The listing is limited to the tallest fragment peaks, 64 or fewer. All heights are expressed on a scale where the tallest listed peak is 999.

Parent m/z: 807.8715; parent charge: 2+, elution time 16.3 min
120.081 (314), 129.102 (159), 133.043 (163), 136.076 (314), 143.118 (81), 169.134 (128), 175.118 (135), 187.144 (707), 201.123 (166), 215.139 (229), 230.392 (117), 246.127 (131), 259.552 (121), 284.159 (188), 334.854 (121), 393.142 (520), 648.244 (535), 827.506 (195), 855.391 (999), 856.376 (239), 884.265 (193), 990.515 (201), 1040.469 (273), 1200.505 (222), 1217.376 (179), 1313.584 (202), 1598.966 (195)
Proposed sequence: TISLC(cam)NAPFSMMSR
ID confidence: probable
Mods: carbamidomethylation on C5 | Precursor mass error: -4.9 ppm | Bonds covered: 6 of 13 | Protein match: Glutamine--fructose-6-phosphate aminotransferase [isomerizing] (glmS, O26060) | Organism: Helicobacter pylori | Order taken from the database: T1-I2, N6-A7, P8-S13
Ions assigned:
- y1, 175.12
- y7, 855.39
- y9, 1040.47
- y10, 1200.51
- y11, 1313.58
- b2, 215.14
- b3-H2O, 284.16
- a2, 187.14
- internal-IS, 201.12
- imm F, 120.08
- imm C(cam), 133.04

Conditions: The sample: organism: Helicobacter pylori. The enzyme used for digestion was trypsin.